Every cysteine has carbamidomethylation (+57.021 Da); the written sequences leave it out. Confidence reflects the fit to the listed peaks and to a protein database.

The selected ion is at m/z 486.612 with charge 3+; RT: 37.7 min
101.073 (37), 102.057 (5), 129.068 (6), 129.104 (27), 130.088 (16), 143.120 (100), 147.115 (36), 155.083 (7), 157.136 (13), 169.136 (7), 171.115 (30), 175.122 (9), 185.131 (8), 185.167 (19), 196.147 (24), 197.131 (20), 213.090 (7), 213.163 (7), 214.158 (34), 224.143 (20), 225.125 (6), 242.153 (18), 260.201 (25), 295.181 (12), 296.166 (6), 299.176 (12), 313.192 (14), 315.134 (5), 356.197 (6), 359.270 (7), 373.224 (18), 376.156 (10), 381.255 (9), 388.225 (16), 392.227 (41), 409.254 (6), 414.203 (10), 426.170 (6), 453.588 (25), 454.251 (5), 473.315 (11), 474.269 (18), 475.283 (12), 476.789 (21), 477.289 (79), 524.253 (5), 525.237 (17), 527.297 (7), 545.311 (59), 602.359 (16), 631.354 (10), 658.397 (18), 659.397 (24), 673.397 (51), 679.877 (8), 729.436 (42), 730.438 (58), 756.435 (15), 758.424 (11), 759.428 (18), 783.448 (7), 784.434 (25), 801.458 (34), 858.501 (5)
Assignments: 129.104 = y1-18, 130.088 = y1-17, 147.115 = y1, 169.136 = a2, 197.131 = b2, 388.225 = y4, 453.588 = y13^3+, 527.297 = b10-17^2+, 631.354 = y12^2+, 679.877 = y13^2+, 756.435 = y8
Interpretation: VPDYVKPSLAPGSK 90%
Modified residues: none
Elemental formula: C67H108N16O20
Calculated monoisotopic mass: 1456.7926 Da
Explained intensity: 15%
Observed mass: 1456.814 Da
Probably co-isolated: QLAIATPTR (2+), giving 175.122 = y1, 242.153 = b2, 313.192 = b3, 373.224 = y3, 545.311 = y5, 658.397 = y6, 729.436 = y7

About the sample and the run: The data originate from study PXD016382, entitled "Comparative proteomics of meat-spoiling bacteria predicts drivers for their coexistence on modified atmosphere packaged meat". Sample conditions: material: bacterial cells; medium: meat simulation medium; time: exponential growth phase. For digestion, trypsin was used. The instrument in this experiment was Q Exactive HF-X; ions were fragmented by HCD.